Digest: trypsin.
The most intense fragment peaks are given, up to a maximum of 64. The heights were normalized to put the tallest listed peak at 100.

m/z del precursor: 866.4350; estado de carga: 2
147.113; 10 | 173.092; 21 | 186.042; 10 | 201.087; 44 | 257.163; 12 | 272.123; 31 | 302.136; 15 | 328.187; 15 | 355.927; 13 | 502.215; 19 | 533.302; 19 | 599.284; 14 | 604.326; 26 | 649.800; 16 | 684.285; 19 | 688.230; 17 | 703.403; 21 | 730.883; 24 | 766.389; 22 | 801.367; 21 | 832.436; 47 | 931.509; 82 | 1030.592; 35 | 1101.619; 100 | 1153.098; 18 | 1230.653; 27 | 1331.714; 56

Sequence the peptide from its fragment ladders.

The precursor at m/z 866.4350, charge 2+, has a neutral mass of 1730.855 Da.

From a start of water plus a proton (19.018), the y ions read from the C-terminal end:
y1 147.113: +128.095 = K
y(n) 533.302: +386.189 = a stretch of undetermined residues
y(n) 604.326: +71.024 = A
y(n) 703.403: +99.077 = V
y(n) 832.436: +129.033 = E
y(n) 931.509: +99.073 = V
y(n) 1030.592: +99.083 = V
y(n) 1101.619: +71.027 = A
y(n) 1230.653: +129.034 = E
y(n) 1331.714: +101.061 = T
From the final y ion to the full peptide (MH+): 400.15 = a stretch of undetermined residues

b series read N-terminus first; origin at a proton (1.007):
b2 201.087: +200.080 = a gap that could be A + E, or C + P
b3 272.123: +71.036 = A
b5 502.215: +230.092 = a gap that could be E + T, or M + V
b(n) 801.367: +299.152 = a gap that could be L/I + W

Joining the ladders at b 272.123 and y 1331.714: 129.03 = E

That gives (200.080 Da)AETEAVVEVA(386.189 Da)K; these steps do not settle the rest.

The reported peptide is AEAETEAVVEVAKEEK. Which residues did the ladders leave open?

The gap of 200.080 is AE, calculated 200.080.
The gap of 386.189 is KEE, calculated 386.180.
Whole peptide: calculated 1730.857 Da, measured 1730.855.

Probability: 99%
Peaks accounted for:
147.11  y(1)
173.09  a(2)
201.09  b(2)
272.12  b(3)
302.14  int. AET
328.19  int. VVE
502.22  b(5)
533.30  y(4)
604.33  y(5)
684.29  b(7)-H2O
703.40  y(6)
730.88  y(13)(2+)
766.39  y(14)(2+)
801.37  b(8)
832.44  y(7)
931.51  y(8)
1030.59  y(9)
1101.62  y(10)
1230.65  y(11)
1331.71  y(12)